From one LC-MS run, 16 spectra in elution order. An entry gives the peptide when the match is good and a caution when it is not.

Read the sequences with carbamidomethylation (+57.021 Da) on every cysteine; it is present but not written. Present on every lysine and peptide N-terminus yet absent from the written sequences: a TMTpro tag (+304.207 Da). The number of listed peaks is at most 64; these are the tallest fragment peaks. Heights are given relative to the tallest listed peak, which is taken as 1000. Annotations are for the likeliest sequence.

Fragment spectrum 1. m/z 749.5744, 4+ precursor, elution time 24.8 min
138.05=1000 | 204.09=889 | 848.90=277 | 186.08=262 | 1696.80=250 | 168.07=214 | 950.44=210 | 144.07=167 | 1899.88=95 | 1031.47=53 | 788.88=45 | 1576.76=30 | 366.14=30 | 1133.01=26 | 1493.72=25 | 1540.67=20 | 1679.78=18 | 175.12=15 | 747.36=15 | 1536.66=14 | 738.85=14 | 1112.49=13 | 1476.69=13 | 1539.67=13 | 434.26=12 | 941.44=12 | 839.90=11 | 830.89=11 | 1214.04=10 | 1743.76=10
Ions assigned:
m/z 175.12: y1 +R
m/z 434.26: b1 +E
m/z 950.44: b5-H2O
m/z 138.05: ox HexNAc fragment
m/z 144.07: ox HexNAc fragment
m/z 168.07: ox HexNAc-2H2O
m/z 186.08: ox HexNAc-H2O
m/z 204.09: ox HexNAc
m/z 366.14: ox HexHexNAc
m/z 747.36: Y0 2+
m/z 848.90: Y1 2+
m/z 1031.47: Y3 2+
m/z 1112.49: Y4 2+
m/z 1493.72: Y0
m/z 1696.80: Y1
m/z 1899.88: Y2
Potential peptides:
1) EEQYN[Glycan:HexNAc5Hex3]STYR	90%
Elemental formula: C116[13C]7H192N20[15N]2O63; Monoisotopic mass: 2994.2672 Da; Residues whose order the peaks leave open: E2-Y8

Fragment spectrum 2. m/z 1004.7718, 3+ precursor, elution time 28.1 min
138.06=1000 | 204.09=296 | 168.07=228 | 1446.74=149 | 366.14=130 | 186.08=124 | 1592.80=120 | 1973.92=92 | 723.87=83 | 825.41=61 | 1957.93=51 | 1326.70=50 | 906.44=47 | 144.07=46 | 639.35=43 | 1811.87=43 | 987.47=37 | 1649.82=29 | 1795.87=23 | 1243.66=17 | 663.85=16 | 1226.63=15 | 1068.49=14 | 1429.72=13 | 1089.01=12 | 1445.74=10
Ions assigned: no assignments
Potential peptides: none found

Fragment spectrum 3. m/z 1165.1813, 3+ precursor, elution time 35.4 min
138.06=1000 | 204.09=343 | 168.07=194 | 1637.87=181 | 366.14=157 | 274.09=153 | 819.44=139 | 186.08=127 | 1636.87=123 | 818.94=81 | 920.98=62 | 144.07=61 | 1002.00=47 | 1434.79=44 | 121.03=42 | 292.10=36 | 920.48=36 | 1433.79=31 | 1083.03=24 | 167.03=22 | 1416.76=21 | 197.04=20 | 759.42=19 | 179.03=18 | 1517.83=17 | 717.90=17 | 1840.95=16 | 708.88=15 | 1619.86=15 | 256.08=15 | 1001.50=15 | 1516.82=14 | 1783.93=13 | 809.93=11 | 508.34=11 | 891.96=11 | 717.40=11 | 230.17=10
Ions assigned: no assignments
Potential peptides: no peptide assigned

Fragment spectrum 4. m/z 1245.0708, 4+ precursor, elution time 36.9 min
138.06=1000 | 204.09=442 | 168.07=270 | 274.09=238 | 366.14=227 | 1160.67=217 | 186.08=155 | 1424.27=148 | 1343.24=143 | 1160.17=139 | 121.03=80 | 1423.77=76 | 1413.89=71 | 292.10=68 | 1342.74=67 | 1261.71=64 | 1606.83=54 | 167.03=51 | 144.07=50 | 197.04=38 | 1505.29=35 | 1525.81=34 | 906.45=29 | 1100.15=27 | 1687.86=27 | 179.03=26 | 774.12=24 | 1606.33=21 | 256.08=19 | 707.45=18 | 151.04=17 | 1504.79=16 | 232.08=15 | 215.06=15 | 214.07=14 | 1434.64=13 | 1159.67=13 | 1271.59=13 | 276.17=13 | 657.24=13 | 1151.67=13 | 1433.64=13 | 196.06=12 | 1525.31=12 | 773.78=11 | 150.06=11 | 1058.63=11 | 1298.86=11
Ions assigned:
m/z 276.17: y2 +TR
m/z 1298.86: b3 +KKE
m/z 1413.89: b4 +D
m/z 707.45: b4 2+
m/z 138.06: ox HexNAc fragment
m/z 144.07: ox HexNAc fragment
m/z 168.07: ox HexNAc-2H2O
m/z 186.08: ox HexNAc-H2O
m/z 204.09: ox HexNAc
m/z 274.09: ox NeuAc-H2O
m/z 292.10: ox NeuAc
m/z 366.14: ox HexHexNAc
m/z 657.24: ox HexHexNAcNeuAc
m/z 773.78: Y1 3+
m/z 1058.63: Y0 2+
m/z 1160.17: Y1 2+
m/z 1261.71: Y2 2+
m/z 1342.74: Y3 2+
m/z 1423.77: Y4 2+
m/z 1504.79: Y5 2+
m/z 774.12: Y1 3+ iso1
m/z 1160.67: Y1 2+ iso1
m/z 1343.24: Y3 2+ iso1
m/z 1424.27: Y4 2+ iso1
m/z 1505.29: Y5 2+ iso1
Potential peptides:
1) KKEDALN[Glycan:HexNAc5Hex6NeuAc3]ETR	90%
Elemental formula: C182[13C]21H337N27[15N]6O107; Monoisotopic mass: 4976.2470 Da; Protein: Clusterin (CLU, P10909); Organism: Homo sapiens; Residues whose order the peaks leave open: K1-E3, A5-E8, T9-R10

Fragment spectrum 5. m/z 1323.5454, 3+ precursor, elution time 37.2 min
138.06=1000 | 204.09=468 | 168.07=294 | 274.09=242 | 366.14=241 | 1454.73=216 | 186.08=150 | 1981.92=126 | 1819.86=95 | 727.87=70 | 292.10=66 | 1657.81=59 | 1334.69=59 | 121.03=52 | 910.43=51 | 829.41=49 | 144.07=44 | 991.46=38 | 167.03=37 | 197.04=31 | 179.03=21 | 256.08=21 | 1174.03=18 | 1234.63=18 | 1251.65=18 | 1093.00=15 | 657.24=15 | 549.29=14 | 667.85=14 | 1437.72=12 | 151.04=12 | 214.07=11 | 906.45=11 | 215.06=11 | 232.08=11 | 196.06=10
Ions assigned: no assignments
Potential peptides: no confident match

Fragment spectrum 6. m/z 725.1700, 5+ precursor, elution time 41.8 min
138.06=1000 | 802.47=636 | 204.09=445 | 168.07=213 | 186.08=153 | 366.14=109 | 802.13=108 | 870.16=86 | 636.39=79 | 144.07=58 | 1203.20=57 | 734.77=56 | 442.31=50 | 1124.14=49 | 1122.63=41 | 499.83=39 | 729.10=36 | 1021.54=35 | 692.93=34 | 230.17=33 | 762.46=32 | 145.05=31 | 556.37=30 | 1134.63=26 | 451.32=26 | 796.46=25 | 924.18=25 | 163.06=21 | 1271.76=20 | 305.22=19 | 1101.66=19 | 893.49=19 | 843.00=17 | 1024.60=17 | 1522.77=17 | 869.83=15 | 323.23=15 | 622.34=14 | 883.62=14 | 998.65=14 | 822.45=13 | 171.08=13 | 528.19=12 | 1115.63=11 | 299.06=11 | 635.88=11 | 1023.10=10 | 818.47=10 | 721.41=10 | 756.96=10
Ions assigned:
m/z 451.32: y1 +K
m/z 883.62: y2 +K
m/z 442.31: y2 2+
m/z 998.65: y3 +D
m/z 499.83: y3 2+
m/z 556.37: y4 2+ +I
m/z 1271.76: y5 +C
m/z 636.39: y5 2+
m/z 692.93: y6 2+ +I
m/z 756.96: y7 2+ +Q
m/z 843.00: y9 2+ +TA
m/z 818.47: b5
m/z 138.06: ox HexNAc fragment
m/z 144.07: ox HexNAc fragment
m/z 168.07: ox HexNAc-2H2O
m/z 186.08: ox HexNAc-H2O
m/z 204.09: ox HexNAc
m/z 366.14: ox HexHexNAc
m/z 528.19: ox Hex2HexNAc
m/z 734.77: Y0 3+
m/z 802.47: Y1 3+
m/z 870.16: Y2 3+
m/z 924.18: Y3 3+
m/z 1101.66: Y0 2+
m/z 1203.20: Y1 2+
m/z 305.22: cleaved tag
Potential peptides:
1) N[Glycan:HexNAc3Hex5]VTAQICIDKK	90%
Elemental formula: C132[13C]21H260N22[15N]6O67S; Monoisotopic mass: 3620.8046 Da; Protein: Collagen alpha-1(VI) chain (COL6A1, P12109); Organism: Homo sapiens; Residues whose order the peaks leave open: N1-V2, T3-A4

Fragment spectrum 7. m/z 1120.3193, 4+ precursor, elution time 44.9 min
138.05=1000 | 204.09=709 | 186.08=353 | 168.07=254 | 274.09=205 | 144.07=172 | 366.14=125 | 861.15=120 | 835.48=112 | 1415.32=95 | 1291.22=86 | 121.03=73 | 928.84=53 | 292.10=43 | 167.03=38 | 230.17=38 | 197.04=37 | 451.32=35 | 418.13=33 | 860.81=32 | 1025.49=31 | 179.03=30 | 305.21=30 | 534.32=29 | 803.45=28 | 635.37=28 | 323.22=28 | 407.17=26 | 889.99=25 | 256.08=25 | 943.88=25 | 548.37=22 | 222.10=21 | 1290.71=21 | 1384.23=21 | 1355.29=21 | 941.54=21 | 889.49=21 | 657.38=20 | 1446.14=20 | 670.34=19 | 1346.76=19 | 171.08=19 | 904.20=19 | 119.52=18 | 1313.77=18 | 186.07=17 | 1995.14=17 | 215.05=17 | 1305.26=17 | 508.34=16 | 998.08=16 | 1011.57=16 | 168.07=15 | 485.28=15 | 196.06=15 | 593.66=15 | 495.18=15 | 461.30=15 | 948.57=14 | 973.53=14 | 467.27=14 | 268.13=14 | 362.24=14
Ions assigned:
m/z 451.32: y1 +K
m/z 835.48: y5
m/z 948.57: y6 +L
m/z 534.32: b2 +TQ
m/z 138.05: ox HexNAc fragment
m/z 144.07: ox HexNAc fragment
m/z 168.07: ox HexNAc-2H2O
m/z 186.08: ox HexNAc-H2O
m/z 204.09: ox HexNAc
m/z 366.14: ox HexHexNAc
m/z 943.88: Y1 3+
m/z 1011.57: Y2 3+
m/z 1313.77: Y0 2+
m/z 1415.32: Y1 2+
m/z 305.21: cleaved tag
Potential peptides:
1) TQLAKNETLALPAESK carrying about 1851 Da of N-glycan of unsettled composition, taking the precursor as the M+1 isotope peak	90%

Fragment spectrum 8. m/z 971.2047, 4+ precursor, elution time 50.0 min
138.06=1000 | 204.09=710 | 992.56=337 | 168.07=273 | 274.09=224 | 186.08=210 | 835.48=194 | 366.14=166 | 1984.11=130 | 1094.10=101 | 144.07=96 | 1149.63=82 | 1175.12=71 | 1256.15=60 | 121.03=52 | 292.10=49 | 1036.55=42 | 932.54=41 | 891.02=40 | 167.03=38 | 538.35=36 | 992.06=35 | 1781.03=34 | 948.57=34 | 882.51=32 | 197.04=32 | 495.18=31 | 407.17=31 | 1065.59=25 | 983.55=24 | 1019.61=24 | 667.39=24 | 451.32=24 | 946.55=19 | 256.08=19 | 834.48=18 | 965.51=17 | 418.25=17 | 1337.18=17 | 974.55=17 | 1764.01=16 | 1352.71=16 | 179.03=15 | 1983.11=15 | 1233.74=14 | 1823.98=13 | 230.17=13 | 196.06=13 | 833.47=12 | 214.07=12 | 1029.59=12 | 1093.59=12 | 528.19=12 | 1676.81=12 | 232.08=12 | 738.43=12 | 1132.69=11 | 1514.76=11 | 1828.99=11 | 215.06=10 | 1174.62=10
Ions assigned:
m/z 451.32: y1 +K
m/z 538.35: y2 +S
m/z 667.39: y3 +E
m/z 738.43: y4 +A
m/z 835.48: y5 +P
m/z 418.25: y5 2+
m/z 948.57: y6 +L
m/z 1019.61: y7 +A
m/z 1132.69: y8 +L
m/z 1233.74: y9 +T
m/z 833.47: b5
m/z 946.55: b6 +L
m/z 138.06: ox HexNAc fragment
m/z 144.07: ox HexNAc fragment
m/z 168.07: ox HexNAc-2H2O
m/z 186.08: ox HexNAc-H2O
m/z 204.09: ox HexNAc
m/z 274.09: ox NeuAc-H2O
m/z 292.10: ox NeuAc
m/z 366.14: ox HexHexNAc
m/z 528.19: ox Hex2HexNAc
m/z 891.02: Y0 2+
m/z 992.56: Y1 2+
m/z 1065.59: Y1+Fuc 2+
m/z 1094.10: Y2 2+
m/z 1175.12: Y3 2+
m/z 1256.15: Y4 2+
m/z 1337.18: Y5 2+
m/z 1781.03: Y0
m/z 1984.11: Y1
Potential peptides:
1) N[Glycan:HexNAc5Hex4Fuc1NeuAc1]ETLALPAESK	90%
Elemental formula: C147[13C]14H267N21[15N]4O82; Monoisotopic mass: 3880.7842 Da; Protein: Target of Nesh-SH3 (ABI3BP, Q7Z7G0); Organism: Homo sapiens; Residues whose order the peaks leave open: N1-E2

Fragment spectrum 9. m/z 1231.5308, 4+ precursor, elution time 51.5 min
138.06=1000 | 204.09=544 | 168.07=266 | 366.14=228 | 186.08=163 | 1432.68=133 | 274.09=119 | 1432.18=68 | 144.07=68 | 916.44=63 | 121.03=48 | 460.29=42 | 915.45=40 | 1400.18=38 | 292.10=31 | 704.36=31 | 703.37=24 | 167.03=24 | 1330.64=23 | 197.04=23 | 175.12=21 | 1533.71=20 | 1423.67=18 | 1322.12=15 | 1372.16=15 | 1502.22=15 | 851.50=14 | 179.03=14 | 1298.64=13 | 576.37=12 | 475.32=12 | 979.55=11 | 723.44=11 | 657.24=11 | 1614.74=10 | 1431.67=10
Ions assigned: no assignments
Potential peptides: unassigned

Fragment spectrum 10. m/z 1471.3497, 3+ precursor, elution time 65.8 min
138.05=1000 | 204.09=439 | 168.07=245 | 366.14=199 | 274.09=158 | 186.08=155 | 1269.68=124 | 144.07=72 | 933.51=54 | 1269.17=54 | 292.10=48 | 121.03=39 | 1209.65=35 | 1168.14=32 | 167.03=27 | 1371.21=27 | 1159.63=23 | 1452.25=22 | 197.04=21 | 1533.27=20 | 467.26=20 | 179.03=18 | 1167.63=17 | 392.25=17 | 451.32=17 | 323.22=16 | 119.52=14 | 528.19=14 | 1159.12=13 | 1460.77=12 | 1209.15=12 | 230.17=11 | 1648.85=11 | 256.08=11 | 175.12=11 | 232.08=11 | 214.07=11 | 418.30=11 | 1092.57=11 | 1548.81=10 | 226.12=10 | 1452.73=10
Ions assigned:
m/z 175.12: y1 +R
m/z 1092.57: y10
m/z 1460.77: y14
m/z 1648.85: y16 +TS
m/z 138.05: ox HexNAc fragment
m/z 144.07: ox HexNAc fragment
m/z 168.07: ox HexNAc-2H2O
m/z 186.08: ox HexNAc-H2O
m/z 204.09: ox HexNAc
m/z 366.14: ox HexHexNAc
m/z 528.19: ox Hex2HexNAc
m/z 1167.63: Y0 2+
m/z 1269.17: Y1 2+
m/z 1168.14: Y0 2+ iso1
m/z 1269.68: Y1 2+ iso1
Potential peptides:
1) GPNLTSPASITFTTGLEAPR carrying about 2077 Da of N-glycan of unsettled composition, taking the precursor as the M+1 isotope peak	90%

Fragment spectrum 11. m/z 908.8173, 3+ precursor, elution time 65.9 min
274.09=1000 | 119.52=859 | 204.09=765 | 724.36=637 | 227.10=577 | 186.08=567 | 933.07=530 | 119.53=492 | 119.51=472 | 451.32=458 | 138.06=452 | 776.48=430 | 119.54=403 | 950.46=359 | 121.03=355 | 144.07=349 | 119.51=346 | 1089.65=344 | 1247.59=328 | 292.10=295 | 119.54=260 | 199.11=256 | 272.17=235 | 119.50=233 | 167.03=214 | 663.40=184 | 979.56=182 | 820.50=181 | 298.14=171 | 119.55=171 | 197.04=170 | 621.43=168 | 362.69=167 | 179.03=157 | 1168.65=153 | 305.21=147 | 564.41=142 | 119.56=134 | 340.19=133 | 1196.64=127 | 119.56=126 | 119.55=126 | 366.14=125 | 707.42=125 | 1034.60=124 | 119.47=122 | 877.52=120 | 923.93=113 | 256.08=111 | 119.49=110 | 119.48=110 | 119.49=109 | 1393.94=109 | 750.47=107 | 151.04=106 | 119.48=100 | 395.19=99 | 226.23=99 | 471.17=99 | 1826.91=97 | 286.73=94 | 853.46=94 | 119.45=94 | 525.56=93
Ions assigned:
m/z 451.32: y1 +K
m/z 564.41: y2 +I
m/z 621.43: y3 +G
m/z 750.47: y4 +E
m/z 1089.65: y7 +PEI
m/z 663.40: b4
m/z 776.48: b5 +I
m/z 138.06: ox HexNAc fragment
m/z 144.07: ox HexNAc fragment
m/z 186.08: ox HexNAc-H2O
m/z 204.09: ox HexNAc
m/z 274.09: ox NeuAc-H2O
m/z 292.10: ox NeuAc
m/z 366.14: ox HexHexNAc
m/z 933.07: Y0 2+
m/z 1034.60: Y1 2+
m/z 340.19: int IPE
m/z 305.21: cleaved tag
Potential peptides:
1) SATVIPEIEGIK + O-linked sugar of composition HexNAc2Hex1NeuAc1 (+859.307 Da) (site open)	90%

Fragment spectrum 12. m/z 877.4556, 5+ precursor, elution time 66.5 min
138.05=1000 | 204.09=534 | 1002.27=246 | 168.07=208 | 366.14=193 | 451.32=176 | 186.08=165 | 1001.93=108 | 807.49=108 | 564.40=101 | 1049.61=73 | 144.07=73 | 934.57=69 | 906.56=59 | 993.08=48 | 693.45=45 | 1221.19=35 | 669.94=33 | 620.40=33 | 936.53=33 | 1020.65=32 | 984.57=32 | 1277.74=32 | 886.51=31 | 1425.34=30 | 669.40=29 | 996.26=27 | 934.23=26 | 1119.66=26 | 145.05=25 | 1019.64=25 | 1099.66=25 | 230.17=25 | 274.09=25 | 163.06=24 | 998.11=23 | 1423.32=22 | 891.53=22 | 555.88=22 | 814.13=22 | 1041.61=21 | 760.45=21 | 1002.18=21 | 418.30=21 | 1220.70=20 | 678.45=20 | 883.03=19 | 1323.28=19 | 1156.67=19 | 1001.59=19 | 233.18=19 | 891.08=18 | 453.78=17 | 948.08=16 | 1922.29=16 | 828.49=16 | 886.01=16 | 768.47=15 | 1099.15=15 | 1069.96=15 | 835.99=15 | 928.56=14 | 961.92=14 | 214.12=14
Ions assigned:
m/z 451.32: y1 +K
m/z 564.40: y2 +L
m/z 693.45: y3 +E
m/z 807.49: y4 +N
m/z 906.56: y5 +V
m/z 453.78: y5 2+
m/z 1019.64: y6 +L
m/z 418.30: b1 +I
m/z 678.45: b3 +FL
m/z 555.88: b4 2+ +K
m/z 620.40: b5 2+ +E
m/z 669.94: b6 2+ +V
m/z 891.53: b10 2+
m/z 948.08: b11 2+ +L
m/z 883.03: b10-NH3 2+
m/z 138.05: ox HexNAc fragment
m/z 144.07: ox HexNAc fragment
m/z 168.07: ox HexNAc-2H2O
m/z 186.08: ox HexNAc-H2O
m/z 204.09: ox HexNAc
m/z 366.14: ox HexHexNAc
m/z 934.23: Y0 3+
m/z 1001.93: Y1 3+
m/z 214.12: int VN
m/z 934.57: Y0 3+ iso1
m/z 1002.27: Y1 3+ iso1
m/z 1020.65: y6 iso1
Potential peptides:
1) IFLKEVNDTLLVNELK plus an N-glycan near 1582 Da; its composition is open, taking the precursor as the M+1 isotope peak	90%

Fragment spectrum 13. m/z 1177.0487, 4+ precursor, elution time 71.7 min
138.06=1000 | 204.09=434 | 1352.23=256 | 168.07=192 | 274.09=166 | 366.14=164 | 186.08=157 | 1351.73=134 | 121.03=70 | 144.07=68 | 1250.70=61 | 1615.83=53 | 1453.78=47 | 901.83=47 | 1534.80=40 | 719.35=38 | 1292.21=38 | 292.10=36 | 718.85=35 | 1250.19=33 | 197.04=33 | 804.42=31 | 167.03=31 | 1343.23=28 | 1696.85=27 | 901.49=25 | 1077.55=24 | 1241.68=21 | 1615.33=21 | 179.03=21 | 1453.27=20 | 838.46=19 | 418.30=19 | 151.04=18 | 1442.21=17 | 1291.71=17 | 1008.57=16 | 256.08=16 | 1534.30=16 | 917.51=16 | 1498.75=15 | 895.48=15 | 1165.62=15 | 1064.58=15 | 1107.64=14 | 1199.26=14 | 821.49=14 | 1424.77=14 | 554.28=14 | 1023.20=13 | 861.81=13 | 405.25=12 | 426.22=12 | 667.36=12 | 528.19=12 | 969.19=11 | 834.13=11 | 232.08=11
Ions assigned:
m/z 426.22: y3 +HNR
m/z 554.28: y4 +Q
m/z 667.36: y5 +L
m/z 804.42: y6 +H
m/z 917.51: y7 +I
m/z 1064.58: y8 +F
m/z 1165.62: y9 +T
m/z 418.30: b1 +L
m/z 838.46: b5
m/z 895.48: b6 +G
m/z 1008.57: b7 +L
m/z 1107.64: b8 +V
m/z 138.06: ox HexNAc fragment
m/z 144.07: ox HexNAc fragment
m/z 168.07: ox HexNAc-2H2O
m/z 186.08: ox HexNAc-H2O
m/z 204.09: ox HexNAc
m/z 274.09: ox NeuAc-H2O
m/z 292.10: ox NeuAc
m/z 366.14: ox HexHexNAc
m/z 528.19: ox Hex2HexNAc
m/z 901.49: Y1 3+
m/z 969.19: Y2 3+
m/z 1023.20: Y3 3+
m/z 1250.19: Y0 2+
m/z 1351.73: Y1 2+
m/z 1424.77: Y1+Fuc 2+
m/z 1453.27: Y2 2+
m/z 1534.30: Y3 2+
m/z 1615.33: Y4 2+
m/z 901.83: Y1 3+ iso1
m/z 1250.70: Y0 2+ iso1
m/z 1352.23: Y1 2+ iso1
m/z 1453.78: Y2 2+ iso1
m/z 1534.80: Y3 2+ iso1
m/z 1615.83: Y4 2+ iso1
Potential peptides:
1) LGSFEGLVNLTFIHLQHNR, glycosylated (about 2206 Da of glycan, composition uncertain)	90%

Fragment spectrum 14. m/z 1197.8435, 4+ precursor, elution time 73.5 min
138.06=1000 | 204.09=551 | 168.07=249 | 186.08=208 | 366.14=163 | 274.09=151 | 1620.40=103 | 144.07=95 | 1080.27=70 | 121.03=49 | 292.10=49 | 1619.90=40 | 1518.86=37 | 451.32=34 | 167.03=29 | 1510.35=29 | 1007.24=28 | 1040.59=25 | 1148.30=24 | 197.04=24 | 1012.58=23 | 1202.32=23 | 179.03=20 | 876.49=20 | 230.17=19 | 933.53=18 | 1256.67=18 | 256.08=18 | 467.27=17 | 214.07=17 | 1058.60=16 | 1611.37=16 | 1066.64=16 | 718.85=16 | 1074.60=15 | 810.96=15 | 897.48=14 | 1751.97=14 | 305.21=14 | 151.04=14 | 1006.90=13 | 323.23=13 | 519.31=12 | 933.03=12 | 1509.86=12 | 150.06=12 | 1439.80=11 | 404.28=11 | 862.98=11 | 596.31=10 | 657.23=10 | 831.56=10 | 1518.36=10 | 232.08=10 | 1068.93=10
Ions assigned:
m/z 451.32: y1 +K
m/z 1058.60: y6
m/z 467.27: y9 3+ +DIL
m/z 404.28: b1 +V
m/z 519.31: b2 +D
m/z 1066.64: b4 +KD
m/z 1751.97: b10
m/z 876.49: b10 2+
m/z 933.03: b11 2+ +I
m/z 1619.90: b9-NH3
m/z 138.06: ox HexNAc fragment
m/z 144.07: ox HexNAc fragment
m/z 168.07: ox HexNAc-2H2O
m/z 186.08: ox HexNAc-H2O
m/z 204.09: ox HexNAc
m/z 274.09: ox NeuAc-H2O
m/z 292.10: ox NeuAc
m/z 366.14: ox HexHexNAc
m/z 657.23: ox HexHexNAcNeuAc
m/z 1012.58: Y0 3+
m/z 1080.27: Y1 3+
m/z 1518.36: Y0 2+
m/z 305.21: cleaved tag
m/z 933.53: b11 2+ iso1
m/z 1518.86: Y0 2+ iso1
Potential peptides:
1) VDKDLQSLEDILHQVEN[Glycan:HexNAc4Hex4NeuAc1]K picked at isotope +1	90%
Elemental formula: C182[13C]21H335N33[15N]6O90; Monoisotopic mass: 4786.3363 Da; Protein: Fibrinogen gamma chain (FGG, P02679); Organism: Homo sapiens; Residues whose order the peaks leave open: K3-D4, L5-E9, H13-N17

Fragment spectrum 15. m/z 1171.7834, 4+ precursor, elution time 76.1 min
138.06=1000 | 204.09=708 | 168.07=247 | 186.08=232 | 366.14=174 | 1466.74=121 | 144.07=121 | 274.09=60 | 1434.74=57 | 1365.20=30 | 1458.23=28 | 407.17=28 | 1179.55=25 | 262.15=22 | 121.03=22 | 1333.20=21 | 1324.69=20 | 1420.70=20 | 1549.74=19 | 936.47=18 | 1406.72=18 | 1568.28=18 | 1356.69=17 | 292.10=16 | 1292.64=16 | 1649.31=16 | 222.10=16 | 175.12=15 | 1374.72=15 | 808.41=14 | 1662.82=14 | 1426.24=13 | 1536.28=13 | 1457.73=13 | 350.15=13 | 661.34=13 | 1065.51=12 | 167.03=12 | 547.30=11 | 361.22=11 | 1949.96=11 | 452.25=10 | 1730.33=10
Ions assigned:
m/z 175.12: y1 +R
m/z 262.15: y2 +S
m/z 361.22: y3 +V
m/z 547.30: y4 +W
m/z 661.34: y5 +N
m/z 808.41: y6 +F
m/z 936.47: y7 +Q
m/z 1065.51: y8 +E
m/z 1179.55: y9 +N
m/z 1292.64: y10 +L
m/z 1420.70: y11 +Q
m/z 1549.74: y12 +E
m/z 1662.82: y13 +L
m/z 1949.96: y16 +SSL
m/z 452.25: b1 +M[Oxidation]
m/z 138.06: ox HexNAc fragment
m/z 144.07: ox HexNAc fragment
m/z 168.07: ox HexNAc-2H2O
m/z 186.08: ox HexNAc-H2O
m/z 204.09: ox HexNAc
m/z 274.09: ox NeuAc-H2O
m/z 292.10: ox NeuAc
m/z 366.14: ox HexHexNAc
m/z 1365.20: Y0 2+
m/z 1466.74: Y1 2+
m/z 1568.28: Y2 2+
m/z 1649.31: Y3 2+
m/z 1730.33: Y4 2+
Potential peptides:
1) M[Oxidation]LN[Glycan:HexNAc5Hex4NeuAc1]TSSLLEQLNEQFNWVSR	90%
Elemental formula: C188[13C]7H312N36[15N]2O91S; Monoisotopic mass: 4683.0851 Da; Protein: Clusterin (CLU, P10909); Organism: Homo sapiens; Residues whose order the peaks leave open: L2-T4, S5-L7

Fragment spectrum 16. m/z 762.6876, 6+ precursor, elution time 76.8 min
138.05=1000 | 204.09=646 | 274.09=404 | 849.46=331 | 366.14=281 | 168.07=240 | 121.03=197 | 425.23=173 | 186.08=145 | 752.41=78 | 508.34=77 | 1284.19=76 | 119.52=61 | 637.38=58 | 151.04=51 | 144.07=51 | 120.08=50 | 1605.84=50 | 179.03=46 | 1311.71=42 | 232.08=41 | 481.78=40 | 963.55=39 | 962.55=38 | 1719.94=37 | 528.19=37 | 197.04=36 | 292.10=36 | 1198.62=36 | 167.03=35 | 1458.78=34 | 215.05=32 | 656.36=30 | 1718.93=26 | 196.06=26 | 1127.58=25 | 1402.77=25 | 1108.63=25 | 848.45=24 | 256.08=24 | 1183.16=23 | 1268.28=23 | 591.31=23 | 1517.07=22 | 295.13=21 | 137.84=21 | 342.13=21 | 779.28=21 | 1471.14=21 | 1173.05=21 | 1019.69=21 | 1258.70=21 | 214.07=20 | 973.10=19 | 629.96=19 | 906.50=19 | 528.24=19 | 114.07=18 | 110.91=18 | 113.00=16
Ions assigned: no assignments
Potential peptides: unknown

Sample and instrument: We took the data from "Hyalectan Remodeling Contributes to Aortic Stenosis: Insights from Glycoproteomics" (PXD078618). Taxonomy: Homo sapiens. Digestion of the proteins employed trypsin. Instrument = Orbitrap Ascend; fragmentation = HCD.